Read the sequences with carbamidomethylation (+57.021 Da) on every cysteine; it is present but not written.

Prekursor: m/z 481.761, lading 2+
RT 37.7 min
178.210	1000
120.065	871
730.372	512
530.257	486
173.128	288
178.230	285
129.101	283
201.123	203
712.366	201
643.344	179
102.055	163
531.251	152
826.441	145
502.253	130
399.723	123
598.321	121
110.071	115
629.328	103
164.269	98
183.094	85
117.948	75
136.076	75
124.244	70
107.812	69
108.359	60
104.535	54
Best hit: VTK[+114.0429]GETLT (very strong, 99%)
PTMs: a diglycine remnant of ubiquitin on K3
Formula: C40H71N11O16
Calculated monoisotopic mass: 961.5080 Da
Share of listed intensity explained: 52%
Protein match: Protein BRICK1 (BRK1, Q8WUW1)
Species: Homo sapiens
Measured neutral mass: 961.507 Da
Order not fixed by the main ion series: V1-T2, K3-E5
Fragment assignments: [(120.065, "y1"), (201.123, "b2"), (629.328, "b5"), (730.372, "b6"), (102.055, "y1-H2O"), (502.253, "y5-H2O"), (712.366, "b6-H2O"), (826.441, "b7-NH3"), (173.128, "a2"), (530.257, "internal TK[+114.0429]GE")]

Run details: This one is from Homo sapiens. Sample details: strain: HEK293T; material: cells; genotype: mysterin RZ finger mutant (H4509A) overexpression; extract: K-ε-GG ubiquitin remnant peptide enrichment. Enzyme: trypsin. Note that the data were acquired on Orbitrap Fusion Lumos with HCD fragmentation.